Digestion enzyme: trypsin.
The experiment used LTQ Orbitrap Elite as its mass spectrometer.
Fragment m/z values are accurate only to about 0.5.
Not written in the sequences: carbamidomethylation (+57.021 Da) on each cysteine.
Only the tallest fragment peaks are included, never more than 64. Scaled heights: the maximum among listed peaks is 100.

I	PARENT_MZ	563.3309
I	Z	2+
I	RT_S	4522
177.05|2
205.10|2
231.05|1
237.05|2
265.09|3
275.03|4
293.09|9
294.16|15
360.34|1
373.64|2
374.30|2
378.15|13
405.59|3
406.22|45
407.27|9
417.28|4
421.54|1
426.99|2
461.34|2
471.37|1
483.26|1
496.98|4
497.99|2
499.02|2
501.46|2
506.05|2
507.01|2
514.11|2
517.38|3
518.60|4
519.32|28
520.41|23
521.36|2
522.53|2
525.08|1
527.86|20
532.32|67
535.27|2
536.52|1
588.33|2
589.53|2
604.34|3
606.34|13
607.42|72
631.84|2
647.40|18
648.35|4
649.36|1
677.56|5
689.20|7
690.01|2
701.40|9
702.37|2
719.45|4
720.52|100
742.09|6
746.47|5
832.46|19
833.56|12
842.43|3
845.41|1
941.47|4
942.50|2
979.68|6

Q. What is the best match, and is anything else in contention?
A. (+27.99)-TYIISILFK
Certainty: 90%
Alternative assignments: none found

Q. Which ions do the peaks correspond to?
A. y6 at 720.52, y5 at 607.42, b3 at 406.22, b4 at 519.32, y4 at 520.41, b7 at 832.46, y2 at 294.16, a3 at 378.15, b5 at 606.34, y7 at 833.56, y3 at 407.27, b2 at 293.09, b6-H2O at 701.40, y7++ at 417.28, b2-H2O at 275.03, b6 at 719.45, a2 at 265.09, b5-H2O at 588.33, y8++ at 499.02, y4 M+1 at 521.36, b6-H2O M+1 at 702.37

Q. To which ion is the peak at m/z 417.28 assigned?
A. Peak m/z 417.28 -> y7++: the last 7 residues (IISILFK), charge 2+.